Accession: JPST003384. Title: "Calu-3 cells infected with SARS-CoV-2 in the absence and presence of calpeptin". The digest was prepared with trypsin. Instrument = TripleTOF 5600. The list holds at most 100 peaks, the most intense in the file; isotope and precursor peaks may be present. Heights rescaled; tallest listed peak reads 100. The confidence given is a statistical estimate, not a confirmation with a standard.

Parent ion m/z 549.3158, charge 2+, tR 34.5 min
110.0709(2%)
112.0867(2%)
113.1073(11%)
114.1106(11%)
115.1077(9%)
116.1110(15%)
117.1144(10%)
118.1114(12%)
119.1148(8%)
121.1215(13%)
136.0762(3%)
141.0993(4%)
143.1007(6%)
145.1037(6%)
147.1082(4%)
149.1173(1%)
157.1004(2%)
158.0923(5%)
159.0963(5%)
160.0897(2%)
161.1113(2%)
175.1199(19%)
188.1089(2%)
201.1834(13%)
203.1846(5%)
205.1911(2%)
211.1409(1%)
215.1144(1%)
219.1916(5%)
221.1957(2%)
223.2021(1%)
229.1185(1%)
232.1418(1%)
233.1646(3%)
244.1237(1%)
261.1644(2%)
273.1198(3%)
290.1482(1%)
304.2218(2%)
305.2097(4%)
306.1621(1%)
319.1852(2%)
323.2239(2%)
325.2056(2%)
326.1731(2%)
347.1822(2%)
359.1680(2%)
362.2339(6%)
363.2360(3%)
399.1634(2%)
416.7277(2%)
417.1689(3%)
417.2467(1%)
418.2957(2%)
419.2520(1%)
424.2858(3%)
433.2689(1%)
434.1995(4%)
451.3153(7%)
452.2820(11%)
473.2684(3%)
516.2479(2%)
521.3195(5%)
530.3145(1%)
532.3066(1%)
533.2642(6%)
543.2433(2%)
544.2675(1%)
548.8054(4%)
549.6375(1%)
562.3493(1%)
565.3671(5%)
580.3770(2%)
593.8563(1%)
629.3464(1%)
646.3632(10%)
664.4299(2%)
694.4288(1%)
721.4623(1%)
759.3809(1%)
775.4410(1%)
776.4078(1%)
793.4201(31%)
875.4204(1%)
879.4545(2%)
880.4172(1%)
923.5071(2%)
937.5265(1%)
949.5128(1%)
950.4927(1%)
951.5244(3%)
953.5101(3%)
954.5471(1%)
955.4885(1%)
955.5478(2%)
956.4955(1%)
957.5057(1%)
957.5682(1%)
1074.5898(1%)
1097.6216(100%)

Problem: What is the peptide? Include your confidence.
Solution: [iTRAQ8plex]-FIVGSDR (0.95)

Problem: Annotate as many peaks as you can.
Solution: 112.0867 imm R-NH3; 113.1073 tag reporter; 114.1106 tag reporter; 115.1077 tag reporter; 116.1110 tag reporter; 117.1144 tag reporter; 118.1114 tag reporter; 119.1148 tag reporter; 121.1215 tag reporter; 158.0923 y1-NH3; 175.1199 y1; 273.1198 y2-NH3; 290.1482 y2; 359.1680 y3-H2O; 417.1689 y4-NH3; 424.2858 a1; 434.1995 y4; 452.2820 b1; 516.2479 y5-NH3; 533.2642 y5; 565.3671 b2; 646.3632 y6; 664.4299 b3; 721.4623 b4; 923.5071 b6; 1097.6216 p

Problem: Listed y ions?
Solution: y1, y2, y4, y5 and y6.

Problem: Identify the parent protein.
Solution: LRP chaperone MESD (MESD, Q14696), residues 150 to 156.

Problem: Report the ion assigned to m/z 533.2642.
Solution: Identity of m/z 533.2642: y5 - the last 5 residues (VGSDR), charge 1+.

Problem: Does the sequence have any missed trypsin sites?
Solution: No site was missed.